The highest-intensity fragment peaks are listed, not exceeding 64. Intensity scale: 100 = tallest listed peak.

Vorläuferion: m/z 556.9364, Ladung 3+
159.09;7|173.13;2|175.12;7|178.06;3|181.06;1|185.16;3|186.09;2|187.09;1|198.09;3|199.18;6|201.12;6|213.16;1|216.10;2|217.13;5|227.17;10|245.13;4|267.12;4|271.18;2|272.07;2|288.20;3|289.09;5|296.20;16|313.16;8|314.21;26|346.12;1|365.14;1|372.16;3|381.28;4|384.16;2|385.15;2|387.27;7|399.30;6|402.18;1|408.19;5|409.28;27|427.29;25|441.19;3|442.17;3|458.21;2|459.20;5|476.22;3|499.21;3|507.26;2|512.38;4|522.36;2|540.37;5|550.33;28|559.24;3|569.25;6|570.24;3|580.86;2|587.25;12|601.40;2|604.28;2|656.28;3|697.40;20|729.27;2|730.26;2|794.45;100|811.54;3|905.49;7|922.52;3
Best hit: QSWGQC(cam)QPFYVLR 0.99
Modified residues: carbamidomethylation on C6; Molecular formula: C76H109N21O20S; Theoretical neutral mass: 1667.7878 Da; Precursor error: -0.3 ppm; Intensity explained: 58%; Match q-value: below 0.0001; Source protein: Isoform 6 of Nephronectin (NPNT, Q6UXI9-6); Location: 51-63; Protein's organism: Homo sapiens; Measured neutral mass: 1667.787 Da
Ion assignments:
159.09: W immonium
175.12: y(1)
185.16: internal-VL-CO
186.09: internal-GQ
198.09: b(2)-H2O
213.16: internal-VL
216.10: b(2)
217.13: internal-PF-CO
245.13: internal-PF
271.18: y(2)-NH3
288.20: y(2)
289.09: internal-QC(cam)
346.12: internal-GQC(cam)
372.16: internal-WGQ
384.16: b(3)-H2O
385.15: b(3)-NH3
387.27: y(3)
402.18: b(3)
408.19: internal-PFY
441.19: b(4)-H2O
442.17: b(4)-NH3
459.20: b(4)
507.26: internal-PFYV
550.33: y(4)
569.25: b(5)-H2O
587.25: b(5)
697.40: y(5)
729.27: b(6)-H2O
730.26: b(6)-NH3
794.45: y(6)
905.49: y(7)-NH3
922.52: y(7)

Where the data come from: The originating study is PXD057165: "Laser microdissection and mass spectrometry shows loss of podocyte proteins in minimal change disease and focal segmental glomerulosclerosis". Sample origin: Homo sapiens. Sample conditions: material: kidney glomeruli (laser-microdissected, FFPE biopsy); clinical group: membranous nephropathy. Protein cleavage by trypsin. Instrument = Q Exactive.